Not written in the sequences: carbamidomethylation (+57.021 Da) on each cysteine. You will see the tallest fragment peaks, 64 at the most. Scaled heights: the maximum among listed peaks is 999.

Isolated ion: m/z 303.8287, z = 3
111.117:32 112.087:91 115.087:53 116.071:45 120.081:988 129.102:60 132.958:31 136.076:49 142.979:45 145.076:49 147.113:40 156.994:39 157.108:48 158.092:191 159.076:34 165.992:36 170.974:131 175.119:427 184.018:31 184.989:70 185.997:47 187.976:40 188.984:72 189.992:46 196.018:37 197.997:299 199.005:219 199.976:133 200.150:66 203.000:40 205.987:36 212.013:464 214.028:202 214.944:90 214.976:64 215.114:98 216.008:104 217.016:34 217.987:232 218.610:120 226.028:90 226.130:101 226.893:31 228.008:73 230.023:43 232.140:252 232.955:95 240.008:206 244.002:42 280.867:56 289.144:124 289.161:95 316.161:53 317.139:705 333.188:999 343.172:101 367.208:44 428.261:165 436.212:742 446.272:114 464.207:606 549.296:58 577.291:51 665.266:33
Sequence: RCFLTGR
Probability: 0.99
Modified residues: only the fixed ones | Chemical formula: C38H64N14O10S | Calculated monoisotopic mass: 908.4651 Da | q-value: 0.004 | Residues whose order the peaks leave open: R1-C2
Fragment matches:
ion	m/z
y1	175.119
y2	232.140
y3	333.188
y4	446.272
b2	317.139
b3	464.207
b4	577.291
y1-H2O	157.108
y1-NH3	158.092
y2-NH3	215.114
y3-NH3	316.161
y4-H2O	428.261
a2	289.144
a3	436.212
a4	549.296
internal TG	159.076
immonium R-NH3	112.087
immonium F	120.081

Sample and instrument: Sampled organism(s): Nicotiana benthamiana. The sample: material: leaf; extract: streptavidin-enriched biotinylated proteins; treatment: biotin labelling; method: Q Exactive HF, top7; pooled peak list. Digest: trypsin. Peaks come from MaxQuant's processed lists, in which most multiply charged fragments are given as 1+.